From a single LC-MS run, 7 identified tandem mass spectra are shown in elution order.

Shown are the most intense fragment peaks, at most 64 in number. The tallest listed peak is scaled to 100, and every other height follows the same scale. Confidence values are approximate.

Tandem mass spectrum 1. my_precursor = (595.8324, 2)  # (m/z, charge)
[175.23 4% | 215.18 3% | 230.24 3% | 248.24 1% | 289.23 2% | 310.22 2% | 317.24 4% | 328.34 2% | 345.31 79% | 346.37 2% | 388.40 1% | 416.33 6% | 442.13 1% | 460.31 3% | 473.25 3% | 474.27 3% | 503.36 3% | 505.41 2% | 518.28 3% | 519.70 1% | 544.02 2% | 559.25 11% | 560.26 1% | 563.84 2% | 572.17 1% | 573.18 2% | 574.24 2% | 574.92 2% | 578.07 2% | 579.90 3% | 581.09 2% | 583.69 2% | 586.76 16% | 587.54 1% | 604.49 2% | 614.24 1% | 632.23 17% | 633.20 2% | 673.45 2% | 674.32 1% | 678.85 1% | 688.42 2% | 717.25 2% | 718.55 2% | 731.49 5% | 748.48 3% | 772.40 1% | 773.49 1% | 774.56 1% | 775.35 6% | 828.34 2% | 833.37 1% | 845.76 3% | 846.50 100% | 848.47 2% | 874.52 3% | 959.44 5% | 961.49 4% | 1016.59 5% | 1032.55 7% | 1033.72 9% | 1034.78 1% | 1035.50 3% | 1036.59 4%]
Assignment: (tmt)-SVSQ(deam)VDLGR
Confidence: 0.99
Close rivals: nothing close
Fragment ions: 175.23 [y1], 215.18 [y2-NH3], 317.24 [b1], 328.34 [y3-NH3], 345.31 [y3], 416.33 [b2], 460.31 [y4], 503.36 [b3], 559.25 [y5], 560.26 [y5+i], 586.76 [prec-H2O^2], 632.23 [b4], 633.20 [b4+i], 731.49 [b5], 846.50 [b6], 874.52 [y8], 959.44 [b7], 1016.59 [b8]

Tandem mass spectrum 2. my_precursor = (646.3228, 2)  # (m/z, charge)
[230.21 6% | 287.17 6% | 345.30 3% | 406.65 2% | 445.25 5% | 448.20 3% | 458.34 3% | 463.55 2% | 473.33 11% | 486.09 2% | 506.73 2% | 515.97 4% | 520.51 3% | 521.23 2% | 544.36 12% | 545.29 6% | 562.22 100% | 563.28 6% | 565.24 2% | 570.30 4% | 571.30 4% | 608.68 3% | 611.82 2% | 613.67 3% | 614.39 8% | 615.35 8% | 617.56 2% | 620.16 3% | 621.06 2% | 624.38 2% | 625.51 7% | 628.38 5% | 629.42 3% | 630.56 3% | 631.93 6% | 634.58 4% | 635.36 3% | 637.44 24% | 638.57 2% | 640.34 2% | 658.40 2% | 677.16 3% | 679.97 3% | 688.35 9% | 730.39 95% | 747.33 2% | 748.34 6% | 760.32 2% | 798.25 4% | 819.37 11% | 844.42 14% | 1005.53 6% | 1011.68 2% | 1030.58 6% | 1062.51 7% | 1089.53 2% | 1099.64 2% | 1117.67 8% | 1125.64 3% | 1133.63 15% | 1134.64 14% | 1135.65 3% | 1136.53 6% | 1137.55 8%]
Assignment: (tmt)-GWAADNWSR
Confidence: 0.99
Close rivals: nothing close
Fragment ions: 287.17 [b1], 445.25 [a2], 448.20 [y3], 473.33 [b2], 544.36 [b3], 562.22 [y4], 563.28 [y4+i], 615.35 [b4], 637.44 [prec-H2O^2], 730.39 [b5], 748.34 [y6], 819.37 [y7], 844.42 [b6], 1005.53 [y8], 1030.58 [b7], 1099.64 [b8-H2O], 1117.67 [b8]

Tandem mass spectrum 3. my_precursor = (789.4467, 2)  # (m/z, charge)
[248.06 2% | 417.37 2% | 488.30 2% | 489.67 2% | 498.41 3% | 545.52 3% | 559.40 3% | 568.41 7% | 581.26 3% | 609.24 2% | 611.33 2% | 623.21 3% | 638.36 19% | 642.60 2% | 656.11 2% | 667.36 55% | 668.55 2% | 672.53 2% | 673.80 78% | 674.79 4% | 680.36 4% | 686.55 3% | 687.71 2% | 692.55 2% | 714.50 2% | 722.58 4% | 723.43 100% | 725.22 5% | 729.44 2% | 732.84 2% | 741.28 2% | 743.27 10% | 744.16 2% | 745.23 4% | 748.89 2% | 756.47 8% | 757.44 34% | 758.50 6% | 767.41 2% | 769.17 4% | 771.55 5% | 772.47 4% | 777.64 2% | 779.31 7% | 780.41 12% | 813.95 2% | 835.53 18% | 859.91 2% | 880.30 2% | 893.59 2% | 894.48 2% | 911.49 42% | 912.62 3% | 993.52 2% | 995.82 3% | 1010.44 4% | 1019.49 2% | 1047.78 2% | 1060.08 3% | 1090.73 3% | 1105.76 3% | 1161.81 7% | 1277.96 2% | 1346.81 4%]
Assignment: (tmt)-AGPLVPAPSAAGGAVN
Confidence: 0.99
Close rivals: nothing close
Fragment ions: 417.37 [y5], 488.30 [y6], 559.40 [y7], 568.41 [b4], 667.36 [b5], 668.55 [b5+i], 743.27 [y9], 744.16 [y9+i], 780.41 [prec-H2O^2], 835.53 [b7], 893.59 [y11-H2O], 911.49 [y11], 912.62 [y11+i], 993.52 [y12-NH3], 1010.44 [y12], 1019.49 [b9], 1090.73 [b10], 1105.76 [y13-H2O], 1161.81 [b11], 1346.81 [b14]

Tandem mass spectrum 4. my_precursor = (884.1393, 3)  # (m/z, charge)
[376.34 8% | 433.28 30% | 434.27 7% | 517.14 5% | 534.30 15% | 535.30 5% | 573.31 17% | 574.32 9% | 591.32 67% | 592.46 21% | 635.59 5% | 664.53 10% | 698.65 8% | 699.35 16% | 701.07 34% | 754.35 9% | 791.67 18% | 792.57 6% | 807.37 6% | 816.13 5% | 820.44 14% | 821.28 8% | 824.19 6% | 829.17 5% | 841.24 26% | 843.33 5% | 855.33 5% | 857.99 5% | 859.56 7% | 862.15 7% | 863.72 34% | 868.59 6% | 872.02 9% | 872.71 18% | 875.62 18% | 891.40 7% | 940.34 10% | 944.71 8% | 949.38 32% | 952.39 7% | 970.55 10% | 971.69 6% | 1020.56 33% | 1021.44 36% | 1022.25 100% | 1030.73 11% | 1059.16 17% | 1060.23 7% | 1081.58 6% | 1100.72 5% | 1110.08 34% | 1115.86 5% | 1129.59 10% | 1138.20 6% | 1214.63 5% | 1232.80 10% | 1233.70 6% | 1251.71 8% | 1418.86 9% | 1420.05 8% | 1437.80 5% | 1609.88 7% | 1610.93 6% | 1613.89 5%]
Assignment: (tmt)-SYAIGVAEPTSIYVDTYGTGK(tmt)
Confidence: 0.99
Close rivals: nothing close
Fragment ions: 376.34 [y1], 433.28 [y2], 434.27 [y2+i], 534.30 [y3], 573.31 [y4-H2O], 591.32 [y4], 592.46 [y4+i], 664.53 [b4 or y10-H2O^2], 701.07 [b12-H2O^2], 754.35 [y5], 791.67 [b13^2], 816.13 [y13^2], 820.44 [b6], 821.28 [b6+i], 841.24 [b14^2], 855.33 [y6], 891.40 [b7], 949.38 [b16^2], 952.39 [y7-H2O], 970.55 [y7], 971.69 [y7+i], 1020.56 [b8], 1021.44 [b17-H2O^2], 1030.73 [b17^2], 1059.16 [b18^2], 1138.20 [b20^2], 1214.63 [y9-H2O], 1232.80 [y9], 1233.70 [y9+i], 1418.86 [b12], 1420.05 [b12+i], 1613.89 [y13-NH3]

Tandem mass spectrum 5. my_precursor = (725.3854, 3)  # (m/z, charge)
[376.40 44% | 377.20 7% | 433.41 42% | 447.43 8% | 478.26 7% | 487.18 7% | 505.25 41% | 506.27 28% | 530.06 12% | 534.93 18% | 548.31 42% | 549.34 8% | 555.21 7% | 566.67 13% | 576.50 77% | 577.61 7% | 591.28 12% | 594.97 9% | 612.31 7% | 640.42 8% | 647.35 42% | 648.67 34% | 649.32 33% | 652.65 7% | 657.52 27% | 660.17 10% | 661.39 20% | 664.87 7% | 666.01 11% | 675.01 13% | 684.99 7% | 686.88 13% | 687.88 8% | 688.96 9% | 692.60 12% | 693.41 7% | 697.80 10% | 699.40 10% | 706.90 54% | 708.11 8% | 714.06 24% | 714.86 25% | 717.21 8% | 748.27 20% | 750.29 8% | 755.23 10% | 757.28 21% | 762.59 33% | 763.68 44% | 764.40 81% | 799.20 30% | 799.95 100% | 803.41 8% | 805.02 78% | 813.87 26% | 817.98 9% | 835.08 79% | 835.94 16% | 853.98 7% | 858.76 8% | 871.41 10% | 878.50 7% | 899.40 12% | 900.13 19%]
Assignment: (tmt)-MAQC(cam)FPSVYVTIDGK(tmt)
Confidence: 0.90
Close rivals: nothing close
Fragment ions: 376.40 [y1], 433.41 [y2], 548.31 [y3], 549.34 [y3+i], 657.52 [b9^2], 661.39 [y4], 706.90 [b10^2], 762.59 [y5], 805.02 [b12-H2O^2], 900.13 [b14^2]

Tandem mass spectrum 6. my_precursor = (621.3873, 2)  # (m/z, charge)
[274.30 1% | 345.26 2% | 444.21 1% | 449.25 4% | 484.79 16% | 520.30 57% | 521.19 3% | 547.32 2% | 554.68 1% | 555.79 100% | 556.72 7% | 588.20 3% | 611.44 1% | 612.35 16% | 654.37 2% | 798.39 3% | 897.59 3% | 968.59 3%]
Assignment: (tmt)-SSLAPIVAAAL
Confidence: 0.90
Close rivals: nothing close
Fragment ions: 274.30 [y3], 345.26 [y4], 588.20 [b4], 612.35 [prec-H2O^2], 798.39 [b6], 897.59 [b7], 968.59 [b8]

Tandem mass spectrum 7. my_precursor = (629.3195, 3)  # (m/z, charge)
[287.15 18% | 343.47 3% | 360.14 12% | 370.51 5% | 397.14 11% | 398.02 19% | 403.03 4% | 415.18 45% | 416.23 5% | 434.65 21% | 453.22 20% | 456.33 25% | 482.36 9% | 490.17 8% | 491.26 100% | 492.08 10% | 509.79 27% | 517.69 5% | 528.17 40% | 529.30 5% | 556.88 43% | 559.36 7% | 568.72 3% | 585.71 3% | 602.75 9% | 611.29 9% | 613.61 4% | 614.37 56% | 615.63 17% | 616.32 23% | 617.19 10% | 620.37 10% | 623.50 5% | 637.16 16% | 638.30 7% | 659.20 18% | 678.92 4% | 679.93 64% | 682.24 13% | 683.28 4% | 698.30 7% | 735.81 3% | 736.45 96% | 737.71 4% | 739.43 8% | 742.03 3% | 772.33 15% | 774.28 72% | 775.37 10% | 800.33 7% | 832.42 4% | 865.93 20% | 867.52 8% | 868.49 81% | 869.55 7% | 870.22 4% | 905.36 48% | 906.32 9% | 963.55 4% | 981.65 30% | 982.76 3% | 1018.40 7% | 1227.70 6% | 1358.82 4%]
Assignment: (tmt)-ILPEGELMDMLQMH
Confidence: 0.99
Close rivals: nothing close
Fragment ions: 287.15 [y2], 397.14 [y3-H2O], 415.18 [y3], 416.23 [y3+i], 453.22 [y7^2], 456.33 [b2], 482.36 [b7-H2O^2], 491.26 [b7^2], 509.79 [y8^2], 528.17 [y4], 529.30 [y4+i], 556.88 [b8^2], 602.75 [y10^2], 614.37 [b9^2], 623.50 [prec-H2O^3], 659.20 [y5], 679.93 [b10^2], 736.45 [b11^2], 739.43 [b5], 772.33 [y13^2], 774.28 [y6], 775.37 [y6+i], 800.33 [b12^2], 865.93 [b13^2], 868.49 [b6], 869.55 [b6+i], 905.36 [y7], 906.32 [y7+i], 963.55 [b7-H2O], 981.65 [b7], 982.76 [b7+i], 1018.40 [y8], 1227.70 [b9], 1358.82 [b10]

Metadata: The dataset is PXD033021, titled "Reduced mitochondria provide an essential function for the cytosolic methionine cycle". The sample was obtained from Paratrimastix pyriformis. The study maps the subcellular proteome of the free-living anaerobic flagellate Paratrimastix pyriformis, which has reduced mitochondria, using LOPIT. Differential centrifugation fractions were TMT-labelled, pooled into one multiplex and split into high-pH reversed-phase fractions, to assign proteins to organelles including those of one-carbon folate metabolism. Sample details: material: cells; tmt channels: differential centrifugation subcellular fractions (LOPIT). The digest was prepared with trypsin. Instrument = Orbitrap Fusion; fragmentation = CID. Fragment tolerance: 0.5 m/z.